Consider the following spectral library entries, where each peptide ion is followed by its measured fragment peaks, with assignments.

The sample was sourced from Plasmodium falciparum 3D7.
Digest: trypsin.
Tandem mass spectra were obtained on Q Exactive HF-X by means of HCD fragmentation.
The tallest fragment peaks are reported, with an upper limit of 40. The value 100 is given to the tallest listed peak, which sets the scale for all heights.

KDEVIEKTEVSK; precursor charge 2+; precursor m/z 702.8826
{110.072, 11}
{129.103, 100} (y1-18)
{130.086, 10} (y1-17)
{147.112, 26} (y1)
{175.119, 23}
{183.075, 10}
{215.798, 31}
{234.146, 36} (y2)
{244.129, 20} (b2)
{262.152, 39}
{268.061, 31}
{296.056, 20}
{343.207, 15}
{408.680, 11}
{444.247, 17} (y4-18)
{447.233, 57}
{472.243, 13} (b4)
{544.216, 14}
{562.262, 44}
{563.290, 12}
{571.248, 9}
{639.336, 10}
{661.326, 23}
{662.319, 10}
{684.330, 13}
{685.309, 21}
{695.290, 11}
{732.362, 29}
{820.437, 22} (y7)
{844.381, 11}
{861.400, 27}
{933.530, 40} (y8)
{959.401, 10}
{976.437, 44}
{977.418, 28}
{1002.402, 32}
{1032.589, 13} (y9)
{1072.568, 12} (b9)
{1171.604, 12} (b10)
{1276.651, 20} (y11)
Match confidence: near certain

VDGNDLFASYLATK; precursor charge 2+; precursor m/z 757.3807
{129.103, 59} (y1-18)
{130.066, 58}
{131.071, 56}
{136.076, 100} (immonium Y)
{147.113, 49} (y1)
{169.098, 45}
{201.124, 23}
{215.103, 42} (b2)
{237.125, 49}
{248.161, 30} (y2)
{258.145, 35}
{287.100, 31} (internal DGN)
{312.156, 11}
{319.199, 45} (y3)
{332.161, 13}
{346.109, 12}
{355.161, 11}
{371.193, 14}
{402.127, 24} (internal DGND)
{408.488, 12}
{432.284, 19} (y4)
{449.135, 16}
{470.191, 16}
{484.169, 22} (b5-17)
{569.260, 11}
{595.341, 17} (y5)
{605.349, 12}
{682.376, 35} (y6)
{688.173, 14}
{753.418, 75} (y7)
{779.418, 10}
{900.483, 92} (y8)
{953.508, 14}
{1013.563, 26} (y9)
{1014.587, 14}
{1078.565, 15}
{1128.597, 14} (y10)
{1129.589, 18}
{1299.646, 30} (y12)
{1414.646, 14}
Match confidence: near certain

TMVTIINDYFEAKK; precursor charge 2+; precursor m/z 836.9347
{129.103, 70} (y1-18)
{130.066, 34}
{136.076, 39} (immonium Y)
{157.098, 48}
{159.092, 52}
{199.182, 30} (internal II-28)
{201.125, 28} (internal VT)
{205.101, 66} (a2)
{215.140, 17} (internal TI)
{227.176, 45} (internal II)
{233.096, 100} (b2)
{247.109, 16}
{332.164, 26} (b3)
{340.260, 11}
{341.145, 12}
{348.193, 17}
{359.207, 43}
{415.203, 44} (b4-18)
{433.212, 18} (b4)
{434.224, 21}
{528.287, 17} (b5-18)
{549.253, 12}
{602.328, 11}
{730.393, 16}
{785.429, 14} (y6)
{813.368, 16}
{900.443, 12} (y7)
{944.512, 21}
{961.535, 11}
{1014.497, 47} (y8)
{1015.486, 18}
{1031.555, 35}
{1102.588, 37}
{1127.578, 60} (y9)
{1173.635, 35}
{1240.658, 21} (y10)
{1241.644, 16}
{1336.695, 46}
{1341.699, 41} (y11)
{1449.753, 15}
Match confidence: near certain

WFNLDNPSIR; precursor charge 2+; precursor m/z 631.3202
{88.040, 7} (immonium D)
{120.081, 35} (immonium F)
{129.055, 42}
{129.103, 58}
{131.071, 75}
{149.081, 46}
{159.092, 50} (immonium W)
{202.083, 100}
{205.108, 21}
{230.077, 21}
{234.127, 18}
{261.135, 15}
{289.134, 27}
{306.162, 31} (a2)
{315.167, 43}
{317.129, 11}
{334.154, 13} (b2)
{383.229, 12}
{393.249, 13}
{414.144, 7}
{441.245, 12}
{472.289, 20} (y4)
{545.219, 8}
{562.322, 8}
{586.331, 28} (y5)
{603.341, 8}
{614.309, 10}
{685.332, 7}
{701.356, 18} (y6)
{734.418, 7}
{803.456, 9}
{814.440, 12} (y7)
{833.482, 19}
{834.489, 21}
{928.483, 50} (y8)
{930.507, 7}
{946.564, 14}
{947.580, 21}
{1075.550, 18} (y9)
{1076.538, 9}
Match confidence: near certain

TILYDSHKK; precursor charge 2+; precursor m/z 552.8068
{76.340, 2}
{84.082, 19} (immonium K-17)
{86.098, 21} (immonium L/I)
{86.103, 4}
{87.056, 5}
{129.103, 46} (y1-18)
{130.086, 9} (y1-17)
{133.061, 22}
{136.076, 11} (immonium Y)
{147.113, 18} (y1)
{187.145, 100} (a2)
{204.098, 5}
{214.871, 9}
{214.897, 11}
{215.140, 41} (b2)
{243.133, 11}
{262.152, 5}
{310.177, 28}
{328.224, 5} (b3)
{344.231, 3}
{353.195, 3} (internal SHK)
{398.714, 3}
{408.846, 3}
{412.270, 3} (y3)
{439.219, 3}
{445.742, 8} (y7^2+)
{447.231, 6}
{499.299, 7} (y4)
{525.347, 4}
{562.258, 7}
{614.325, 8} (y5)
{661.324, 4}
{744.366, 5}
{761.468, 4}
{777.389, 16} (y6)
{890.475, 32} (y7)
Match confidence: near certain